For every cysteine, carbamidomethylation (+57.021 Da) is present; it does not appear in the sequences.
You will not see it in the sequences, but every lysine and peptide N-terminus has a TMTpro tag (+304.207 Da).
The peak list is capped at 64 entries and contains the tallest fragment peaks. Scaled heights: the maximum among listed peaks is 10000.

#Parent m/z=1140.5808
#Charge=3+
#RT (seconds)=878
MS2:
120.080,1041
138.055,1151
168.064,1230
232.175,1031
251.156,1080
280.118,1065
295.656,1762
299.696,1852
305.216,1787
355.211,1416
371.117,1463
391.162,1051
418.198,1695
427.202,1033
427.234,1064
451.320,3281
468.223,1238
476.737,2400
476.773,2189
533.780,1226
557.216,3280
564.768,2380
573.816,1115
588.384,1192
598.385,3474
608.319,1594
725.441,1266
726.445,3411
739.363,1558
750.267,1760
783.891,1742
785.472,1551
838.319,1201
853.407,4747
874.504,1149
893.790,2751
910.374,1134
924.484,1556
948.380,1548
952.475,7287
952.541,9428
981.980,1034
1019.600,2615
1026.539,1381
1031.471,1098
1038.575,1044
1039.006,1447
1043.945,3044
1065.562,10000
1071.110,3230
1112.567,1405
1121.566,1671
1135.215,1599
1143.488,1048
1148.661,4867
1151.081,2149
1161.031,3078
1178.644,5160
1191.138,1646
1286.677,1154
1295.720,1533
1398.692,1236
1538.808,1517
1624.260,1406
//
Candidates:
1) SSEMNVLIPTEGGDFNEFPVPEQFK (0.99)
Modifications: only the fixed ones | Formula: C142[13C]14H237N31[15N]4O48S | Theoretical neutral mass: 3418.7252 Da | Bond coverage: 13 of 24 | Protein match: Adenylyl cyclase-associated protein 1 (CAP1, Q01518) | Residues: 434-458 | Protein's organism: Homo sapiens | Measured neutral mass: 3418.721 Da | Order taken from the database: S1-E3, P9-F15, N16-E17, P19-V20, P21-E22
Fragment assignments:
imm. F 120.080
y2++ 299.696
tag ion 305.216
y3-NH3++ 355.211
int. FNE 391.162
y1+ 451.320
y5++ 476.773
int. PTEGGD 557.216
y2+ 598.385
b3+ 608.319
y3+ 726.445
b4+ 739.363
b5+ 853.407
b6+ 952.475
y5+ 952.541
b7+ 1065.562
y17-H2O++ 1112.567
y17++ 1121.566
y7+ 1148.661
b8+ 1178.644
y8+ 1295.720
y10+ 1538.808

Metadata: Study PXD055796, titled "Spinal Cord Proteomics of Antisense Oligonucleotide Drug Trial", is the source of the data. Source organism: Homo sapiens. Sample conditions: run type: fraction series; material: spinal cord tissue; extract: high-pH reversed-phase peptide fraction; fraction: 86. Protease for the digest: trypsin. Peptides were fragmented with HCD and the spectra were recorded on Orbitrap Astral.